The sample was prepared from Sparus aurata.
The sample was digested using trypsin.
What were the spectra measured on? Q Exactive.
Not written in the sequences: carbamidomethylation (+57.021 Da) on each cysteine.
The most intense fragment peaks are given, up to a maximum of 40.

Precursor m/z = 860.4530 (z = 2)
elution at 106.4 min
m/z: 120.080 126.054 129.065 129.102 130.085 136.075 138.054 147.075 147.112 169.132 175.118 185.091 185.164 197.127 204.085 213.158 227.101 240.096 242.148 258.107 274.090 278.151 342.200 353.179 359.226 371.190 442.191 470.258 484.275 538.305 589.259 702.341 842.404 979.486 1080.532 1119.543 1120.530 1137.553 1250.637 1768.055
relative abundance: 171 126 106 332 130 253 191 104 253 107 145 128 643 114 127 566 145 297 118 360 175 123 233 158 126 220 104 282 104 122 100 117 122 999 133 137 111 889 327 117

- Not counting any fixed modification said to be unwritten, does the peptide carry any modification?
  No, nothing to report.

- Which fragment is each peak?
  imm. F at 120.08 | y1-H2O at 129.10 | y1-NH3 at 130.09 | y1 at 147.11 | PS internal at 185.09 | a2 at 185.16 | b2 at 213.16 | EQ-H2O internal at 240.10 | QL internal at 242.15 | EQ internal at 258.11 | y2 at 278.15 | b3 at 342.20 | IEQ-H2O internal at 353.18 | IEQ internal at 371.19 | PSQE internal at 442.19 | b4 at 470.26 | IEQL internal at 484.28 | y4 at 538.31 | PSQEF internal at 589.26 | PSQEFL internal at 702.34 | y8 at 979.49 | y9 at 1080.53 | y10-H2O at 1119.54 | y10-NH3 at 1120.53 | y10 at 1137.55 | y11 at 1250.64

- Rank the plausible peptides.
  VIEQLGTPSQEFLMK, 99%

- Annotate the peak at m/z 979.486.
  The ion y8 accounts for m/z 979.486: the last 8 residues (PSQEFLMK), charge 1+.